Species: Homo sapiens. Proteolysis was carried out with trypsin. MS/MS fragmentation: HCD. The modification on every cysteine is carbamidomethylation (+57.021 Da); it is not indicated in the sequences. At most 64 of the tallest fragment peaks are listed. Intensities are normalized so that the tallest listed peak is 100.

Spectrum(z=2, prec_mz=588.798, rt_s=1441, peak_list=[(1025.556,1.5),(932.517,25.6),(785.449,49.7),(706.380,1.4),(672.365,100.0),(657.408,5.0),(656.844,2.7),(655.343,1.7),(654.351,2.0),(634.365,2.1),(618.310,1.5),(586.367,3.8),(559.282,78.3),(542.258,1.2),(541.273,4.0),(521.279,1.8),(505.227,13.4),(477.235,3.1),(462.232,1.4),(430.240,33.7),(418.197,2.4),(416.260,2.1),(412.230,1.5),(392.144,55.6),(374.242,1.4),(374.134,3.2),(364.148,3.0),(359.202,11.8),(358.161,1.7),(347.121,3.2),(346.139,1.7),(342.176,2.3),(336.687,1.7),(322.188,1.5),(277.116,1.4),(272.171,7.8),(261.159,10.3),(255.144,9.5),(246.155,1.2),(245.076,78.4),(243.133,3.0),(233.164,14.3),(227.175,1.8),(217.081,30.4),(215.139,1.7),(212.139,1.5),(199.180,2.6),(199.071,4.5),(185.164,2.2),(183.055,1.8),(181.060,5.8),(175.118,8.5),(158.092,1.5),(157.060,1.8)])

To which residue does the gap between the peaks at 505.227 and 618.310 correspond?
The match is leucine or isoleucine (L/I): gap 113.083, residue mass 113.084.

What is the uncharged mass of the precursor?
1175.581 Da = 2 × (m/z − 1.00728).

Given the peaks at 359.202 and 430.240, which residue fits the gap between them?
For a gap of 71.038, the match is alanine (A), with residue mass 71.037.

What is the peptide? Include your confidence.
DEFLIQ[+0.9840]ASPR - 0.99

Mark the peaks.
- 175.118: y1 +R
- 272.171: y2 +P
- 359.202: y3 +S
- 430.240: y4 +A
- 559.282: y5 +Q[+0.9840]
- 672.365: y6 +I
- 336.687: y6²⁺
- 785.449: y7 +L
- 932.517: y8 +F
- 245.076: b2 +DE
- 392.144: b3 +F
- 505.227: b4 +L
- 618.310: b5 +I
- 158.092: y1-NH3
- 255.144: y2-NH3
- 342.176: y3-NH3
- 412.230: y4-H2O
- 541.273: y5-H2O
- 542.258: y5-NH3
- 654.351: y6-H2O
- 655.343: y6-NH3
- 374.134: b3-H2O
- 217.081: a2
- 364.148: a3
- 477.235: a4
- 199.180: LI-CO internal
- 215.139: IQ[+0.9840]-CO internal
- 227.175: LI internal
- 233.164: FL-CO internal
- 243.133: IQ[+0.9840] internal
- 261.159: FL internal
- 277.116: EF internal
- 374.242: FLI internal

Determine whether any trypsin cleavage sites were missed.
No missed sites.

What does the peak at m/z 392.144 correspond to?
At m/z 392.144: b3, corresponding to the first 3 residues (DEF), charge 1+.

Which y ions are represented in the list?
y1, y2, y3, y4, y5, y6, y7 and y8.